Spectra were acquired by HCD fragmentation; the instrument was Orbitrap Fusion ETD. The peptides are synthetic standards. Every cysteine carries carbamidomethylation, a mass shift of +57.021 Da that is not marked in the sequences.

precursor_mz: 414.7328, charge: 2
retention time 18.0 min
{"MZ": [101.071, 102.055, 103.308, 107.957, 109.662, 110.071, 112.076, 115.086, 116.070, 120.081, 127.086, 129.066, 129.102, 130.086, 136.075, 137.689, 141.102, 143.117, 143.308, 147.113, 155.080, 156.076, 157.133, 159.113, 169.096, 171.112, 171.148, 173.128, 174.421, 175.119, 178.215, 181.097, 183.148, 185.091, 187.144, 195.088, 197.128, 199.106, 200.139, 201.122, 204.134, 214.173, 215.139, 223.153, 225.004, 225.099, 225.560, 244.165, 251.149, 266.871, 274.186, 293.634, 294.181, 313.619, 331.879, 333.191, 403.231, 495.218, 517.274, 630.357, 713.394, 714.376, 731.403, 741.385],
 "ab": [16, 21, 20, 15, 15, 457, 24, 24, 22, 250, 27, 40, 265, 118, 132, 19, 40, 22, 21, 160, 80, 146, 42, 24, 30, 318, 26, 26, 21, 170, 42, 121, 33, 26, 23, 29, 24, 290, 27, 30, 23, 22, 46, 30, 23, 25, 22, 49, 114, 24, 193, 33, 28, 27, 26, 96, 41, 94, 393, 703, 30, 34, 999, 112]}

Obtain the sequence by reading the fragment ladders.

The neutral mass is 827.451 Da for the 2+ precursor at m/z 414.7328.

y series, read from the C-terminus, starting from water plus a proton (19.018):
y1 175.119: +156.101 = R
y2 274.186: +99.067 = V
y3 403.231: +129.045 = E
y4 517.274: +114.043 = N
y5 630.357: +113.083 = L/I
y6 731.403: +101.046 = T
Delta mass, final y ion to intact peptide (MH+): 97.06 = P

matched_peptide = PTINEVR; calculated_mass = 827.450 Da. Note that the steps do not separate L from I.

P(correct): 99%
Explained peaks: y1 = 175.119; y2 = 274.186; y3 = 403.231; y4 = 517.274; y5 = 630.357; y6 = 731.403; b2 = 199.106; y6-H2O = 713.394; y6-NH3 = 714.376; b2-H2O = 181.097; b3-H2O = 294.181; a2 = 171.112; internal TI-CO = 187.144; internal TI-H2O = 197.128; internal TI = 215.139; Imm-E = 102.055